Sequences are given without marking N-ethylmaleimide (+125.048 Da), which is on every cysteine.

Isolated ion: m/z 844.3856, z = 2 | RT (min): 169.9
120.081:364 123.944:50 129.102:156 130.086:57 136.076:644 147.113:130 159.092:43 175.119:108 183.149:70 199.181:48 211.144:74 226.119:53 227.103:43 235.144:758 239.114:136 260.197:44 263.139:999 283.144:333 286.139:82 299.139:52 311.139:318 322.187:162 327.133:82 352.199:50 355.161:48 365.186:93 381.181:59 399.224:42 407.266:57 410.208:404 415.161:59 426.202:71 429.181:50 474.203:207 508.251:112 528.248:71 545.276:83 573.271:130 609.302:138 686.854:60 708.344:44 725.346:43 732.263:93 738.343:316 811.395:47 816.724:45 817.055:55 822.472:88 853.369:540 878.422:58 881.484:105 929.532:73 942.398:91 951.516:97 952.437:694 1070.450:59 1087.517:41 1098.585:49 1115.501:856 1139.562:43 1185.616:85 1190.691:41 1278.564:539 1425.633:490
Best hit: VYFYYVDETGEFR (0.99)
Elemental formula: C81H106N16O24; Monoisotopic mass: 1686.7566 Da; Mass error: +0.0 ppm; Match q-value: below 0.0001; Taxon: Drosophila melanogaster
Fragment annotation: 175.119 is y1 +R, 322.187 is y2 +F, 508.251 is y4 +GE, 609.302 is y5 +T, 738.343 is y6 +E, 853.369 is y7 +D, 952.437 is y8 +V, 1115.501 is y9 +Y, 1278.564 is y10 +Y, 1425.633 is y11 +F, 263.139 is b2 +VY, 410.208 is b3 +F, 573.271 is b4 +Y, 235.144 is a2, 545.276 is a4, 283.144 is YF-CO internal, 299.139 is YY-CO internal, 311.139 is YF internal, 327.133 is YY internal, 426.202 is YYV internal, 474.203 is YFY internal, 120.081 is imm F, 136.076 is imm Y

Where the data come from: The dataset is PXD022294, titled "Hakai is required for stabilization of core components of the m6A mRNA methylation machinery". The sample under study is from Drosophila melanogaster. The study asks how the E3 ubiquitin ligase Hakai contributes to the m6A mRNA methyltransferase complex in Drosophila S2R+ cells. Proteome analyses compared Hakai-depleted cells with lacZ dsRNA control cells using SILAC forward and reverse label swaps, and label-free proteomes were acquired for control knockdowns. Experimental condition: strain: S2R+; material: cells; genotype: control knockdown (lacZ dsRNA). Protease: trypsin. Mass spectrometer: Q Exactive Plus. Fragmentation method: HCD.